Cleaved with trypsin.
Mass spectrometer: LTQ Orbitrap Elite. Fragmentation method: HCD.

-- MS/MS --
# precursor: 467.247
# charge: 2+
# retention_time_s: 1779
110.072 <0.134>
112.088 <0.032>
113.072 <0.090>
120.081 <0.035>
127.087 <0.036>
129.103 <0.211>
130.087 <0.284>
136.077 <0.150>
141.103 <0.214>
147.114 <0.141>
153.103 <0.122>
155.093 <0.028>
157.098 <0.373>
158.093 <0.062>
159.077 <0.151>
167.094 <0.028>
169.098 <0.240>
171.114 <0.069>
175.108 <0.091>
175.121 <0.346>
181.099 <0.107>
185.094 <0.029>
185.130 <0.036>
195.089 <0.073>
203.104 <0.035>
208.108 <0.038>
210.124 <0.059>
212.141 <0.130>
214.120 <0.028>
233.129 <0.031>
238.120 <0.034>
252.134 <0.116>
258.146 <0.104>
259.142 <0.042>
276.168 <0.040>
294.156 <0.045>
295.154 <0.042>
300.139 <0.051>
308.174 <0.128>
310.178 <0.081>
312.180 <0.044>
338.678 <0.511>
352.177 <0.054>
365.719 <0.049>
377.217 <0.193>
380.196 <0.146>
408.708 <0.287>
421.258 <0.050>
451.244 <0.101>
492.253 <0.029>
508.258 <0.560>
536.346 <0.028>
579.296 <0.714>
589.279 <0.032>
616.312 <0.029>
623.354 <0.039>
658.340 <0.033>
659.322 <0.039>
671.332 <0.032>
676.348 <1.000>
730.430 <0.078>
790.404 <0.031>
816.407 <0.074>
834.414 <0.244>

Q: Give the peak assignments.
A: 175.12 [y1], 276.17 [y2], 377.22 [y3], 508.26 [y4], 579.30 [y5], 676.35 [y6], 338.68 [y6²⁺], 834.41 [y8], 157.10 [b2], 258.15 [b3], 158.09 [y1-NH3], 259.14 [y2-NH3], 658.34 [y6-H2O], 659.32 [y6-NH3], 380.20 [y7-H2O²⁺], 816.41 [y8-H2O], 408.71 [y8-H2O²⁺], 129.10 [a2], 141.10 [int(PA-CO)], 159.08 [int(GT)], 169.10 [int(PA)], 175.11 [int(TT-CO)], 185.09 [int(TT-H2O)], 203.10 [int(TT)], 300.14 [int(PAM)], 112.09 [R-NH3 immonium]

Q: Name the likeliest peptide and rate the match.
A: VGTPAMTTR (prob. 0.99)

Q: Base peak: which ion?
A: Ion y6 is the peak at m/z 676.348: the last 6 residues (PAMTTR), charge 1+.

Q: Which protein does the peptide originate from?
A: Serine hydroxymethyltransferase, mitochondrial (SHM1, O13425), residues 415 to 423; number of other genes with the same peptide: 1.